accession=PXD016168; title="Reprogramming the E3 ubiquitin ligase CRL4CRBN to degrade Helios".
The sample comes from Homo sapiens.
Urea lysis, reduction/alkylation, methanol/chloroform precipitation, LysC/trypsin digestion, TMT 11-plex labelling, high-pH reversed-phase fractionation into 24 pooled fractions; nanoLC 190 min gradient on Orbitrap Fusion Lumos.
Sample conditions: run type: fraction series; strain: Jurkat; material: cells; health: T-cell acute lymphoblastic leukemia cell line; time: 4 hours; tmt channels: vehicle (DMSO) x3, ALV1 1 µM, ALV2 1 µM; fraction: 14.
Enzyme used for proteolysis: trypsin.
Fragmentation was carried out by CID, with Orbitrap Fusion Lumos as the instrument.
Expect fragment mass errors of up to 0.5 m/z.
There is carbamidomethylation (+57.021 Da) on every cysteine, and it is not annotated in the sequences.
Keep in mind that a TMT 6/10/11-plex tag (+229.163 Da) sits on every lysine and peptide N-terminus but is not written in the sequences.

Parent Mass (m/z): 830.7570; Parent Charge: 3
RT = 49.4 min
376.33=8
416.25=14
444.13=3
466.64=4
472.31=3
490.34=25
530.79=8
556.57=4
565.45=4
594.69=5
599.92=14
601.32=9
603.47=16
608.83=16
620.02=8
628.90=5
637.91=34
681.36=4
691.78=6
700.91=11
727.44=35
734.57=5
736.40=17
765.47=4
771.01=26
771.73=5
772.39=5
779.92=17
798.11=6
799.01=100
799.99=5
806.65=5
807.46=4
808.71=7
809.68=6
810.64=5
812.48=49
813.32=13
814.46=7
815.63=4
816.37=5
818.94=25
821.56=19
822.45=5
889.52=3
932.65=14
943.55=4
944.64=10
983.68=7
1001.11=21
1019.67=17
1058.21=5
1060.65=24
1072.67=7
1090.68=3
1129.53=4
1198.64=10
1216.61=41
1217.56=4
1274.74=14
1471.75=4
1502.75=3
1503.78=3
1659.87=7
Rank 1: HVSTSSDEGSPSASTPMINK (confidence 0.99)
Chemical formula: C98[13C]8H174N26[15N]2O38S; Theoretical neutral mass: 2489.2474 Da; Error: +0.7 ppm; Bond coverage: 11 of 19; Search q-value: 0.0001; Precursor neutral mass: 2489.249 Da; Stretches of unproven order: H1-D7, E8-G9, P11-S12
Ions assigned: 376.33 y1; 490.34 y2; 603.47 y3; 734.57 y4; 416.25 y5^2; 932.65 y6; 1019.67 y7; 1090.68 y8; 1274.74 y10; 637.91 y10^2; 681.36 y11^2; 943.55 b7; 1129.53 b9; 565.45 b9^2; 1216.61 b10; 608.83 b10^2; 1471.75 b13; 736.40 b13^2; 779.92 b14^2; 1659.87 b15; 944.64 b17^2; 1001.11 b18^2; 1058.21 b19^2; 628.90 y10-18^2; 765.47 y13-18^2; 1198.64 b10-18; 599.92 b10-18^2; 727.44 b13-18^2; 771.01 b14-18^2; 821.56 b15-18^2; 700.91 b12^2 or y12-18^2; 1217.56 b10 M+1